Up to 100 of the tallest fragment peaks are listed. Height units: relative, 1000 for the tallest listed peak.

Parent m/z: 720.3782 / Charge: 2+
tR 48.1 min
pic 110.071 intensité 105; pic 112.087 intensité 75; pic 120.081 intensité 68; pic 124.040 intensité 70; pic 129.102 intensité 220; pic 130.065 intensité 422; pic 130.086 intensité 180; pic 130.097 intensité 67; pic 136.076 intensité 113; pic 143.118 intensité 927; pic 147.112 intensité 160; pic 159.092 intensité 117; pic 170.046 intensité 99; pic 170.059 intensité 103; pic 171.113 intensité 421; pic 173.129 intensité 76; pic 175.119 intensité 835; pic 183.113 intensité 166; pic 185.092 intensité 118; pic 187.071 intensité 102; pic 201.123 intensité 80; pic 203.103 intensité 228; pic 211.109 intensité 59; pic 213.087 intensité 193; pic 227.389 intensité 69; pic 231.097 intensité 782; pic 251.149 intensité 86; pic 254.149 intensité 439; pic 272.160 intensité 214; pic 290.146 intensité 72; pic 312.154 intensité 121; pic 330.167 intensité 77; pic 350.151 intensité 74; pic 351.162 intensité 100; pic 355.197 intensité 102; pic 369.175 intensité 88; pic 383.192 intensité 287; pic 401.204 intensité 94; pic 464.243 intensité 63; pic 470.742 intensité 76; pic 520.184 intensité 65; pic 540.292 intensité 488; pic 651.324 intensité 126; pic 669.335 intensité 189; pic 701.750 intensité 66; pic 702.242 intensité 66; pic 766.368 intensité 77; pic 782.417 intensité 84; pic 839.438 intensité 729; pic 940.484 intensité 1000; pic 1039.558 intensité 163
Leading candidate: GITEVTGLEHIDR, probability 99%
PTMs: none | Molecular formula: C61H102N18O22 | Calculated monoisotopic mass: 1438.7416 Da | Share of listed intensity explained: 75% | Bonds covered: 10 of 12 | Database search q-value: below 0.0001
Marked peaks: imm(H) (110.071) | imm(R-NH3) (112.087) | a2 (143.118) | b2 (171.113) | VT-CO internal (173.129) | y1 (175.119) | VT-H2O internal (183.113) | VT internal (201.123) | TE-CO internal (203.103) | TE-H2O internal (213.087) | TE internal (231.097) | HI internal (251.149) | b3-H2O (254.149) | b3 (272.160) | y2 (290.146) | TEV-H2O internal (312.154) | TEV internal (330.167) | b4-H2O (383.192) | b4 (401.204) | y8++ (470.742) | y4 (540.292) | y5-H2O (651.324) | y5 (669.335) | y6 (782.417) | y7 (839.438) | y8 (940.484) | y9 (1039.558)

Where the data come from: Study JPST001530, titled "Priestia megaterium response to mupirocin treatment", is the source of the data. The sample is from Priestia megaterium NBRC 15308 = ATCC 14581. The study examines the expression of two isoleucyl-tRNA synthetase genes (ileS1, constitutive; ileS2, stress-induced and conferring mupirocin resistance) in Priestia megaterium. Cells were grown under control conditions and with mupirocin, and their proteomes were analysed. Proteomic analysis of Priestia megaterium cells on a Q Exactive mass spectrometer. Experimental condition: strain: NBRC 15308 (ATCC 14581). Proteolysis: trypsin. Run on Q Exactive.